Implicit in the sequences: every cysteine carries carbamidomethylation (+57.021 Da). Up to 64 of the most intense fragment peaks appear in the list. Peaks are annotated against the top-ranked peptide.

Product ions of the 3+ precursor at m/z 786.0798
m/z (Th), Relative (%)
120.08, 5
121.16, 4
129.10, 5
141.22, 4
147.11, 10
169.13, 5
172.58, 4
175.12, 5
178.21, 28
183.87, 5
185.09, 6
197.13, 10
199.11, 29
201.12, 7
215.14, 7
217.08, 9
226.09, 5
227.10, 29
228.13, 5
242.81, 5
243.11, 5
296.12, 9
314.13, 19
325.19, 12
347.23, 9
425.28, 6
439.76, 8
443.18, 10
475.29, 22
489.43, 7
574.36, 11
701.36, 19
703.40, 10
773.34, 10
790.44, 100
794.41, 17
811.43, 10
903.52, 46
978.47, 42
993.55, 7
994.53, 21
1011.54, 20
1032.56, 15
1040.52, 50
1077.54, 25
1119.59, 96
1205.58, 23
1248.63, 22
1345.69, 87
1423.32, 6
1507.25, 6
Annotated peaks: [(147.11, "y1 +K"), (347.23, "y3 +SI"), (475.29, "y4 +Q"), (574.36, "y5 +V"), (703.40, "y6 +E"), (790.44, "y7 +S"), (903.52, "y8 +I"), (1032.56, "y9 +E"), (1119.59, "y10 +S"), (1248.63, "y11 +E"), (1345.69, "y12 +P"), (243.11, "b2 +QN"), (811.43, "b7"), (1011.54, "b9 +LS"), (129.10, "y1-H2O"), (226.09, "b2-NH3"), (794.41, "b7-NH3"), (993.55, "b9-H2O"), (994.53, "b9-NH3"), (1040.52, "b19-NH3 2+"), (185.09, "internal-SP"), (197.13, "internal-TI-H2O"), (199.11, "internal-PT"), (201.12, "internal-LS"), (215.14, "internal-TI"), (217.08, "internal-ES"), (227.10, "internal-PE"), (228.13, "internal-VQ"), (296.12, "internal-SPE-H2O"), (314.13, "internal-SPE"), (425.28, "internal-PTIL"), (443.18, "internal-PESE")]
Proposed sequence: QNEKPTILSPESEISEVQSIK, 99%
Modifications: none
Chemical formula: C101H170N26O38
Share of listed intensity explained: 76%
Cleavages seen: 13 of 20
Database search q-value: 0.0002
Measured neutral mass: 2355.218 Da
Order taken from the database: Q1-N2, E3-I7, L8-S9, S19-I20

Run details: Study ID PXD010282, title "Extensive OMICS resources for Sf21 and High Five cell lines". Species listed for the study: Spodoptera frugiperda and Trichoplusia ni. Proteins were digested with trypsin. Multiply charged fragments may be listed at their singly charged m/z, since the data were charge-deconvoluted.